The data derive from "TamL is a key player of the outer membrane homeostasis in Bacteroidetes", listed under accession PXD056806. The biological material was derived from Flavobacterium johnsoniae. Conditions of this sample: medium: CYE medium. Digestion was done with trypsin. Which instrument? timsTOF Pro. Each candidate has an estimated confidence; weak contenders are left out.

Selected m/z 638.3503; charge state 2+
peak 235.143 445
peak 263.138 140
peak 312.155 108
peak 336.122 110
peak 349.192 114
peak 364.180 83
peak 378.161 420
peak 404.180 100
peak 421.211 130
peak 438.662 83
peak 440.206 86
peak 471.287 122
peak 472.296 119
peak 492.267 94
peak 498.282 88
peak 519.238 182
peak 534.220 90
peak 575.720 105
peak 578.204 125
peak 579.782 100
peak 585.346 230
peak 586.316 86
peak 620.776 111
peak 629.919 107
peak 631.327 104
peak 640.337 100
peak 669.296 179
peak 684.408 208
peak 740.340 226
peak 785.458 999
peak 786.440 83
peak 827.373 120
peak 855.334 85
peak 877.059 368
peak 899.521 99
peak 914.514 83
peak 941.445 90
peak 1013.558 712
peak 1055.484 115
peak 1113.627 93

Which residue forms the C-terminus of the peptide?
It is lysine (K).

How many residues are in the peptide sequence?
It has 11 residues.

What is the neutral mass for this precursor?
1274.686 Da, obtained as 2 × (m/z − 1.00728).

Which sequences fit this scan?
1. YVDLTVNPQVK (confidence 99%)

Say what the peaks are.
471.287 y4, 585.346 y5 +N, 684.408 y6 +V, 785.458 y7 +T, 1013.558 y9 +DL, 263.138 b2 +YV, 378.161 b3 +D, 498.282 y9-H2O^2, 235.143 a2
Apparently also in the isolation window: GYDLSANNM(ox)FK, charge 2, m/z 638.28; its peaks: 669.296 y5, 740.340 y6, 827.373 y7, 1055.484 y9